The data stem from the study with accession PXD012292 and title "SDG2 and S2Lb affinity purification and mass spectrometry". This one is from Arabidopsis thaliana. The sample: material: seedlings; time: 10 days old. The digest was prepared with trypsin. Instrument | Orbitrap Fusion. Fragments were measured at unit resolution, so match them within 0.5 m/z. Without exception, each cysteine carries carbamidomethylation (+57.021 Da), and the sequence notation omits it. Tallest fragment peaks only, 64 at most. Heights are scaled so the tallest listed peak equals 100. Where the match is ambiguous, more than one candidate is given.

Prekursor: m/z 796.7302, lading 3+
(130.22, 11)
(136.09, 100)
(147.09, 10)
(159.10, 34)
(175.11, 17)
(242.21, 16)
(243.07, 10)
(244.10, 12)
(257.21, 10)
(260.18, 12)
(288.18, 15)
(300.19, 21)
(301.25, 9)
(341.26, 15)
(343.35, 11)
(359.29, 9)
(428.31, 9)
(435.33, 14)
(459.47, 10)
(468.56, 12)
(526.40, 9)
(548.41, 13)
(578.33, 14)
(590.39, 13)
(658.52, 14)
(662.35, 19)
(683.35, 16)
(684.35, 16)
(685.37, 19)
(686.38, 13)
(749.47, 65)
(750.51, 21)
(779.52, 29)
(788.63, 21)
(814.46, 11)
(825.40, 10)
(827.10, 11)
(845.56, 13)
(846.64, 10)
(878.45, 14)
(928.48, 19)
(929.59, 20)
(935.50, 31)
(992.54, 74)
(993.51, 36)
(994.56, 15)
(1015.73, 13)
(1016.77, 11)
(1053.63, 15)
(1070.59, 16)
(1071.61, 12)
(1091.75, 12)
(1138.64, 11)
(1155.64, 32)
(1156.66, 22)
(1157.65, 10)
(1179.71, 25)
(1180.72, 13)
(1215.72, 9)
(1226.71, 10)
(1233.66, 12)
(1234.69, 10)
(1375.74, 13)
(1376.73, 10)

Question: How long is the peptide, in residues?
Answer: 21 residues.

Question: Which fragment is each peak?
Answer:
175.11,y1 +R
288.18,y2 +L
435.33,y3 +M[Oxidation]
548.41,y4 +L
662.35,y5 +N
749.47,y6 +S
935.50,y7 +W
992.54,y8 +G
1155.64,y9 +Y
578.33,y9^2
1375.74,y11 +GY
1015.73,y17^2
260.18,b3 +SAT
359.29,b4 +V
814.46,b8
1070.59,b11 +QAG
1233.66,b12 +Y
242.21,b3-H2O
341.26,b4-H2O
683.35,b7-H2O
136.09,immonium Y
750.51,y6 isotope
993.51,y8 isotope
1071.61,b11 isotope
1156.66,y9 isotope
1234.69,b12 isotope
1376.73,y11 isotope

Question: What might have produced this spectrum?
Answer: {"SATVDNLIQAGYYGWSNLM[Oxidation]LR": "99%"}

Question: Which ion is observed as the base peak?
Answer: The peak at m/z 136.09 is immonium Y: the immonium ion of tyrosine.

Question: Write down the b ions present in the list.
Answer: b3, b4, b8, b11 and b12.